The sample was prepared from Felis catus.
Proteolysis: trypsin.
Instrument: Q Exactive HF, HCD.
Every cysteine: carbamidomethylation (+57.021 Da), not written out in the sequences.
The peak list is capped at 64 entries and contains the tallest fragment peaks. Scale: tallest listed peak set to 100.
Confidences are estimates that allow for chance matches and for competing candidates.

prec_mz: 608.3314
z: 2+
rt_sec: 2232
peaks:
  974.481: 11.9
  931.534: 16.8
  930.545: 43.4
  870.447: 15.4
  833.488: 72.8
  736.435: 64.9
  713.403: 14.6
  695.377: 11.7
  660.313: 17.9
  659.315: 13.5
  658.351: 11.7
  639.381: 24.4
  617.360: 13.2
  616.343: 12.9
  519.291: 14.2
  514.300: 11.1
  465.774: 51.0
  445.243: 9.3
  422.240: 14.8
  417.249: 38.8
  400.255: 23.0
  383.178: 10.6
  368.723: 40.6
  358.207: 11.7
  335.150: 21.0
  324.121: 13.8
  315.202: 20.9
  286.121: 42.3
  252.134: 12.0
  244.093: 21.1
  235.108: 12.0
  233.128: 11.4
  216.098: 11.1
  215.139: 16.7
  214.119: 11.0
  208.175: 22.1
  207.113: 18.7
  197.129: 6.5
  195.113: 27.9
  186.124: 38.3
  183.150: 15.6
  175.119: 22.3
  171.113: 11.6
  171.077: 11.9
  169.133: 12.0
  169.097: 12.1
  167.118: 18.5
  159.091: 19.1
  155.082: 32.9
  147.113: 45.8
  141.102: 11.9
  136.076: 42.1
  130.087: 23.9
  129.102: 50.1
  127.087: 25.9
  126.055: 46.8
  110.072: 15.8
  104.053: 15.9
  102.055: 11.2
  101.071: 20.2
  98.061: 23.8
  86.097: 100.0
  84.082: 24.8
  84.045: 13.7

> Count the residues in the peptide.
Number of residues: 13.

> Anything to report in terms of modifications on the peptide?
None.

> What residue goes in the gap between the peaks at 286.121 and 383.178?
Between the peaks lies a gap of 97.057, matching proline (P), for which the residue mass is 97.053.

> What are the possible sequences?
MGPPPPPGGLPAK [0.99]

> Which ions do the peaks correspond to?
84.082 imm. K-NH3 | 86.097 imm. L/I | 104.053 imm. M | 127.087 int GP-CO | 129.102 y1-H2O | 130.087 y1-NH3 | 141.102 int PA-CO | 147.113 y1 | 155.082 int GP | 167.118 int PP-CO | 169.097 int PA | 171.113 int GL | 195.113 int PP | 252.134 int GPP | 286.121 b3 | 315.202 y3 | 368.723 y8 2+ | 383.178 b4 | 417.249 y9 2+ | 422.240 int PPGGL | 465.774 y10 2+ | 514.300 y11 2+ | 519.291 int PPPGGL | 639.381 y7 | 736.435 y8 | 833.488 y9 | 930.545 y10

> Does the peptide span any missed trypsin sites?
Zero missed sites.